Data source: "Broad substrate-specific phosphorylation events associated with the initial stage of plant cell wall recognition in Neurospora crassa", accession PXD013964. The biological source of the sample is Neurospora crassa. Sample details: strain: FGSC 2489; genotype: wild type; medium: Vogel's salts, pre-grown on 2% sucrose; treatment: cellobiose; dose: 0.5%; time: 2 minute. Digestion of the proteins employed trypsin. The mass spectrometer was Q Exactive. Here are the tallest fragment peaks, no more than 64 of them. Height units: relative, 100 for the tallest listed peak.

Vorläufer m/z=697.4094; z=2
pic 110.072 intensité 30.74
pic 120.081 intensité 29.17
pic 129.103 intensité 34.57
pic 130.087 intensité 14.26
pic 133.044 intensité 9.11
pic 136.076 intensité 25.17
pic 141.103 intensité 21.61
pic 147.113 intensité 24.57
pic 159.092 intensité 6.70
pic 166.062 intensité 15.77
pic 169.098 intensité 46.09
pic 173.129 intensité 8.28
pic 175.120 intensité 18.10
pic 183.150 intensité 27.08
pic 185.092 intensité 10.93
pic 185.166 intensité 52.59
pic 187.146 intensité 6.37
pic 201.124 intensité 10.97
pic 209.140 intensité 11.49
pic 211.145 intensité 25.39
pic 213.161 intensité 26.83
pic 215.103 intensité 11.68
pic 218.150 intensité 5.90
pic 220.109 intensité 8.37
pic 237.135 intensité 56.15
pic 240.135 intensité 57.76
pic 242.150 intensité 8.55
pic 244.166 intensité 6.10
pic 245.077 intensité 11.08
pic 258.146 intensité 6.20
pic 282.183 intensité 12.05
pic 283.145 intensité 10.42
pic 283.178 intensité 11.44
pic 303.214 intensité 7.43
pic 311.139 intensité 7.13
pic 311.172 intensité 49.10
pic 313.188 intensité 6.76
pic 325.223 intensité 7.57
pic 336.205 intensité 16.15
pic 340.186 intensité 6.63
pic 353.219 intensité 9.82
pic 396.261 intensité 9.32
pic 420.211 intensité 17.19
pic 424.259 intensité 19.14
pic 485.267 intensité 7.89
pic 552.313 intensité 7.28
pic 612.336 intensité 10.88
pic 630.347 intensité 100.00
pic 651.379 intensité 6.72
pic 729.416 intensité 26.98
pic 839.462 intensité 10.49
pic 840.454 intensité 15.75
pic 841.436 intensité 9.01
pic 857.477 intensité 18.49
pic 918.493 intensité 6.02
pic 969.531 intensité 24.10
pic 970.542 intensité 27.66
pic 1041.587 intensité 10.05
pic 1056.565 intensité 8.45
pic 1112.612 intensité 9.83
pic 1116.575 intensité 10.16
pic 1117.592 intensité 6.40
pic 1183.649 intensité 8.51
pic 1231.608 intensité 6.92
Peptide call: IPAAAIQVPIGSEK
Confidence in the match: 99%
Molecular formula: C63H108N16O19
Mass error: +4.7 ppm
Backbone bonds with an ion: 9 of 13
Protein match: Elongation factor G, mitochondrial (mef1, Q7SH14)
Organism: Neurospora crassa
Annotated peaks: y(1)-H2O at 129.103, y(1)-NH3 at 130.087, y(1) at 147.113, a(2) at 183.150, b(2) at 211.145, int. PAA at 240.135, y(2)-H2O at 258.146, b(3) at 282.183, int. PAAA at 311.172, int. AIQ at 313.188, a(4) at 325.223, b(4) at 353.219, a(5) at 396.261, y(4) at 420.211, b(5) at 424.259, int. PAAAIQ at 552.313, y(6)-H2O at 612.336, y(6) at 630.347, y(7) at 729.416, y(8)-H2O at 839.462, y(8)-NH3 at 840.454, y(8) at 857.477, y(9) at 970.542, y(10) at 1041.587, y(11) at 1112.612, y(12) at 1183.649